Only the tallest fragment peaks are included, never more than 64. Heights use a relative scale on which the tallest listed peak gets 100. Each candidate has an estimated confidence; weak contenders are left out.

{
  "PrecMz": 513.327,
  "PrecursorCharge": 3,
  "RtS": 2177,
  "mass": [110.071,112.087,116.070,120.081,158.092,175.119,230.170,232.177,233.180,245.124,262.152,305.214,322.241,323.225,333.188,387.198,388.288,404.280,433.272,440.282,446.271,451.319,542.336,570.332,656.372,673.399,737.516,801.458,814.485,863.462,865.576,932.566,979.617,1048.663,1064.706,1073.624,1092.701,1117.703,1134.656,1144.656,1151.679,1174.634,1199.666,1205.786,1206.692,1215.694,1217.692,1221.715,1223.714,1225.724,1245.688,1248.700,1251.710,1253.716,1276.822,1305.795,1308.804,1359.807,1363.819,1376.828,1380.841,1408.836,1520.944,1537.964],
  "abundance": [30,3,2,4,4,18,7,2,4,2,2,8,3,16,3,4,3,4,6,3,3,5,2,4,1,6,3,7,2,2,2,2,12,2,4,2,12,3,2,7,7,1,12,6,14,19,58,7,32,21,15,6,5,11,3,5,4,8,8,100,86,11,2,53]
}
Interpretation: (tmtpro)-K(tmtpro)QNLLASR - 90%
Modifications: a TMTpro tag on the N-terminus and a TMTpro tag on K1 | Bonds covered: 7 of 7 | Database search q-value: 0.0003 | Species: Rattus norvegicus | Neutral mass: 1536.959 Da | Residues whose order the peaks leave open: none
Peak labels: 1537.964 [p], 175.119 [y1], 1092.701 [b4], 979.617 [b3], 305.214 [intact tag], 801.458 [y7], 1205.786 [b5], 673.399 [y6], 1064.706 [a4], 158.092 [y1-NH3], 1276.822 [b6], 737.516 [b1], 112.087 [imm R-NH3], 446.271 [y4], 333.188 [y3], 245.124 [y2-NH3], 865.576 [b2], 262.152 [y2], 656.372 [y6-NH3]

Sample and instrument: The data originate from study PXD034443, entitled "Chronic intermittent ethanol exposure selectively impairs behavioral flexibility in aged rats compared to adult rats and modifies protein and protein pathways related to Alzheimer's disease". Sample organism: Rattus norvegicus. The sample: material: hippocampus; time: aged (70 weeks old at start); tmt mix: ethanol gavage and water gavage rats; fraction: 18. Protease: trypsin. MS used: Q Exactive HF.